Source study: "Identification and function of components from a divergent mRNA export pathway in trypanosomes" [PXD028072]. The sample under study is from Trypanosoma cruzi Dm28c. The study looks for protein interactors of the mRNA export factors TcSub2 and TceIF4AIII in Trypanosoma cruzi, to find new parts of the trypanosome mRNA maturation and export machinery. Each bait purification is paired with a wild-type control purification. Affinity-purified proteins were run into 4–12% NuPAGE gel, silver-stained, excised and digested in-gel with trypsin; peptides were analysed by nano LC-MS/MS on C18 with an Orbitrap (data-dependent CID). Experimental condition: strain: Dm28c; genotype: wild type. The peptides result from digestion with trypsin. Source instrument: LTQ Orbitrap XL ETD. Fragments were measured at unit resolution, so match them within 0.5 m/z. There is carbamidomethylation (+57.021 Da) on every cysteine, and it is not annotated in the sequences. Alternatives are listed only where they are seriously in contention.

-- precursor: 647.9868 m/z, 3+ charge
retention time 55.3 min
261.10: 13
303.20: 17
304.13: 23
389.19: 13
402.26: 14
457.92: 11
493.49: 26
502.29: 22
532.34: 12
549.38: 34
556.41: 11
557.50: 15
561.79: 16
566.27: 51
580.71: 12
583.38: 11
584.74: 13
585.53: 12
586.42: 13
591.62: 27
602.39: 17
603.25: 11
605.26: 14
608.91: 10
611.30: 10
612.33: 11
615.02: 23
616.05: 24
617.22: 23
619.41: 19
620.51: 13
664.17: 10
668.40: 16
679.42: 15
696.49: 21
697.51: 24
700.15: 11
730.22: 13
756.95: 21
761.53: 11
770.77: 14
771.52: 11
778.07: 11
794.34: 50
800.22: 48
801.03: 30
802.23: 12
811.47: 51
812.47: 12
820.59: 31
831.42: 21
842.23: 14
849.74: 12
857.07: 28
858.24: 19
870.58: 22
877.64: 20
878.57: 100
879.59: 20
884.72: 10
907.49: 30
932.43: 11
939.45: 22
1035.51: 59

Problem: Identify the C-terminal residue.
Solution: The residue is arginine (R).

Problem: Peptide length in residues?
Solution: 17 residues in total.

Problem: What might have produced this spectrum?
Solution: RPDGELYTAQDFFVGAR
Confidence in the match: very strong, 99%

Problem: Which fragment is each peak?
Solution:
303.20	y3
402.26	y4
502.29	b9++
532.34	y5-NH3
549.38	y5
556.41	y10++
557.50	b10-H2O++
566.27	b10++
615.02	b11-H2O++
668.40	b6
679.42	y6-NH3
696.49	y6
697.51	b12++
811.47	y7
812.47	y7 13C
820.59	b14++
831.42	b7
884.72	b16++ or y16-H2O++
932.43	b8
939.45	y8

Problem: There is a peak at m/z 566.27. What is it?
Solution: The peak at m/z 566.27 is assigned to b10++, which represents the first 10 residues (RPDGELYTAQ), charge 2+.

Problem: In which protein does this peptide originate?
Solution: EF-hand domain-containing family member C2 (TCDM_07645, V5DA42), residues 483 to 499.